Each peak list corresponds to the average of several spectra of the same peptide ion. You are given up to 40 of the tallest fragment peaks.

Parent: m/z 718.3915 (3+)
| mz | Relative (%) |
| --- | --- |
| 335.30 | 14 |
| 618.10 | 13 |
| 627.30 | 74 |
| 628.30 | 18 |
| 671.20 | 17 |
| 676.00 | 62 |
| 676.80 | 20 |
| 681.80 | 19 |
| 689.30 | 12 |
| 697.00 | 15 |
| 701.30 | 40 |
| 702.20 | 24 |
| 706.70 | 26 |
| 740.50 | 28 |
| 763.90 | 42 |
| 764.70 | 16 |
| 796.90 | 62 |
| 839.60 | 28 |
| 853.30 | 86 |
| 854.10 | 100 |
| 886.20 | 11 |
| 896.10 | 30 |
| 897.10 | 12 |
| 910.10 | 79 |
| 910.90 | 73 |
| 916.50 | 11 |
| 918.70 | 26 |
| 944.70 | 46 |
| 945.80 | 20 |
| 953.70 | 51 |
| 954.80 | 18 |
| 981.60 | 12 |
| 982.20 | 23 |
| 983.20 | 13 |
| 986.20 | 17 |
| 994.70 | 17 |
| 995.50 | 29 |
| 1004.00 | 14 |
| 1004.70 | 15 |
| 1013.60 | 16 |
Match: LLREDFAAYRDELIISTK (almost certain)
Modified residues: none
Explained intensity: 50%
Cleavages seen: 11 of 17
Species: Escherichia coli
Order taken from the database: L1-R3, E4-D5, F6-A8, Y9-R10
Identified fragments: 335.30 = y3, 627.30 = b5, 628.30 = b5 13C, 676.00 = b11++, 740.50 = b12++, 763.90 = y13++, 796.90 = b13++, 853.30 = b14++, 886.20 = y15++, 910.10 = b15++, 916.50 = b8, 918.70 = y8, 944.70 = b16-H2O++, 953.70 = b16++, 1004.00 = b17++

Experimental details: The sample comes from Escherichia coli. Dissociation method: CID. Expect fragment mass errors of up to 0.5 m/z.